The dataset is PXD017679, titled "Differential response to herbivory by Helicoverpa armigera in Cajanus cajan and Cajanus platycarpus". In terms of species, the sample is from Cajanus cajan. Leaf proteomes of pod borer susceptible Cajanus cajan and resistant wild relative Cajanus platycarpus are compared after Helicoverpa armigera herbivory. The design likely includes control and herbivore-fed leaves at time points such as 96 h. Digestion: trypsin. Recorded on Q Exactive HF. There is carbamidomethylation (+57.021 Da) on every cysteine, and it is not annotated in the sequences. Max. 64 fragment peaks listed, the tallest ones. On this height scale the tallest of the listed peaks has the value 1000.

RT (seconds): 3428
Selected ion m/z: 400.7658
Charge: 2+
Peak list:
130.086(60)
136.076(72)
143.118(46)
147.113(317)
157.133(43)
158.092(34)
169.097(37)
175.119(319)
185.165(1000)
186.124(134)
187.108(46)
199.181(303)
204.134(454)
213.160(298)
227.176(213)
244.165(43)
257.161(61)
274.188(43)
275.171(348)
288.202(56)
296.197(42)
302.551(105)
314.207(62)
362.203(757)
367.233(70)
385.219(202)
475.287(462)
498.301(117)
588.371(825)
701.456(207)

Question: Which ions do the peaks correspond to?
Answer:
y1 +K	147.113
y2 +G	204.134
y3 +A	275.171
y4 +S	362.203
y5 +L	475.287
y6 +L	588.371
y7 +L	701.456
b2 +VL	213.160
y1-NH3	130.086
y2-H2O	186.124
y2-NH3	187.108
y3-H2O	257.161
a2	185.165
internal-LL-CO	199.181
internal-LL	227.176
internal-LLS-H2O	296.197
internal-LLS	314.207

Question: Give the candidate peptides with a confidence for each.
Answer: {"VLLLSAGK": "99%"}

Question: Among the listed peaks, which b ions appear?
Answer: b2.

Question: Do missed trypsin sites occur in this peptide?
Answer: None present.